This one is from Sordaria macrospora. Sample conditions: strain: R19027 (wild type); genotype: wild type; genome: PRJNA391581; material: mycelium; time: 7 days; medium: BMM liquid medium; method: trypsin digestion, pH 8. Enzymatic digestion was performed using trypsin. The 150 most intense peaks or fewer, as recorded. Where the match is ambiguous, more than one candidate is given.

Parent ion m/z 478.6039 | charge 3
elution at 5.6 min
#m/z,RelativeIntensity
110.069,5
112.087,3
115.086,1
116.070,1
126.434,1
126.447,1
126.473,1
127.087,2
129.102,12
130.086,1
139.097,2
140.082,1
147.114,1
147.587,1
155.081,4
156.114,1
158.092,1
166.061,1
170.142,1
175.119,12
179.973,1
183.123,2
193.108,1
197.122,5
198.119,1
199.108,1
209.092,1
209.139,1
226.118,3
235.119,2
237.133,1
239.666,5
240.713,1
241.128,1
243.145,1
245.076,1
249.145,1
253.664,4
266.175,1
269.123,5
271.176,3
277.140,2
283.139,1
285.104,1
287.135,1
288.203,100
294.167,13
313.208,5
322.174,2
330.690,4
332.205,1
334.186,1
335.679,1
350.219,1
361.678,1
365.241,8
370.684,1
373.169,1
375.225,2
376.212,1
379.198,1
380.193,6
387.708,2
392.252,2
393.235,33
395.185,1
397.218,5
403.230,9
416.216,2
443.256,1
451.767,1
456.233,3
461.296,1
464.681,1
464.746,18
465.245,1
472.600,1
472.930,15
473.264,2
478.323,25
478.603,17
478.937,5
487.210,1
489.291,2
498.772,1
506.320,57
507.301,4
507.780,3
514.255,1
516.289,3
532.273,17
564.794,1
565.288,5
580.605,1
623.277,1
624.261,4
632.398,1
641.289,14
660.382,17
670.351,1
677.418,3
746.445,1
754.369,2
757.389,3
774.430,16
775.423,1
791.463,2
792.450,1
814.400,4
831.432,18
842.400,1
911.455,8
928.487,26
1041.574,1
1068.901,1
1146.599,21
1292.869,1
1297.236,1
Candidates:
  RHVLPGNKEDIR, probability 0.99
PTMs: none
Molecular formula: C61H104N22O18
Mass error: -0.0 ppm
Explained intensity: 83%
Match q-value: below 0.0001
Observed mass: 1432.790 Da
Residues the ladder does not order: R1-H2
Peak identities:
ion	m/z
imm(H)	110.069
imm(R-NH3)	112.087
int(PG-CO)	127.087
b2^2	147.587
int(PG)	155.081
y1-NH3	158.092
y1	175.119
b3^2	197.122
int(HV-CO)	209.139
int(HV)	237.133
int(NK)	243.145
int(ED)	245.076
b4^2	253.664
a2	266.175
int(PGN)	269.123
y2-NH3	271.176
b2-NH3	277.140
y2	288.203
b2	294.167
y5-NH3^2	322.174
y5^2	330.690
int(HVL)	350.219
a3	365.241
int(KED)	373.169
b3-H2O	375.225
b3-NH3	376.212
y6-NH3^2	379.198
y6^2	387.708
b3	393.235
int(PGNK)	397.218
y3	403.230
y7^2	416.216
b8-NH3^2	443.256
b8^2	451.767
y8-NH3^2	456.233
y8^2	464.746
y8^2+i	465.245
parent-H2O^3	472.600
parent-NH3^3	472.930
parent-NH3^3+i	473.264
a4	478.323
parent^3	478.603
parent^3+i	478.937
b4-NH3	489.291
b4	506.320
b9-NH3^2	507.780
b9^2	516.289
y4	532.273
b10-H2O^2	564.794
b10-NH3^2	565.288
int(PGNKED)	641.289
a7	746.445
y6-NH3	757.389
b7	774.430
y7-NH3	814.400
y7	831.432
y8-NH3	911.455
y8	928.487
y9	1041.574
b10	1146.599